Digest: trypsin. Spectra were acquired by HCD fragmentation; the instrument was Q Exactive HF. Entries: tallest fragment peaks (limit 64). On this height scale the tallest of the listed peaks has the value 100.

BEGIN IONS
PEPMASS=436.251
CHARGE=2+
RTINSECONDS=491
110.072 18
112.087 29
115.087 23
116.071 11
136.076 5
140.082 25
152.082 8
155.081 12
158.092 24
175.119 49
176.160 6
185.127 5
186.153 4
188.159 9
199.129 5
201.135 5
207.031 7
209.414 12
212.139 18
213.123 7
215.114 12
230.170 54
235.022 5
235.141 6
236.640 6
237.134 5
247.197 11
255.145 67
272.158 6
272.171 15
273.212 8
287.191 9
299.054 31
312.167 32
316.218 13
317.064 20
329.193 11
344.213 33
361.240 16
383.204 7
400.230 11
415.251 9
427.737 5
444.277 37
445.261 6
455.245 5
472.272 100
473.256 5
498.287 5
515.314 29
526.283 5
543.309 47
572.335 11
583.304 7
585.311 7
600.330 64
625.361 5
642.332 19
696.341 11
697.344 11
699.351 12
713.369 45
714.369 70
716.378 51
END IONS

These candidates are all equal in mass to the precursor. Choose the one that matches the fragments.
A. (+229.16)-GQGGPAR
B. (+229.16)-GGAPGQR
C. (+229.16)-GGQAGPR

C fits best.

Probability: 0.99
Labelled peaks:
| m/z | ion |
|---|---|
| 112.087 | Imm-R-NH3 |
| 155.081 | internal GP |
| 158.092 | y1-NH3 |
| 175.119 | y1 |
| 230.170 | whole tag |
| 255.145 | y2-NH3 |
| 272.171 | y2 |
| 287.191 | b1 |
| 312.167 | y3-NH3 |
| 316.218 | a2 |
| 329.193 | y3 |
| 344.213 | b2 |
| 383.204 | y4-NH3 |
| 400.230 | y4 |
| 427.737 | precursor-NH3 2+ |
| 444.277 | a3 |
| 455.245 | b3-NH3 |
| 472.272 | b3 |
| 515.314 | a4 |
| 526.283 | b4-NH3 |
| 543.309 | b4 |
| 572.335 | a5 |
| 583.304 | b5-NH3 |
| 585.311 | y6 |
| 600.330 | b5 |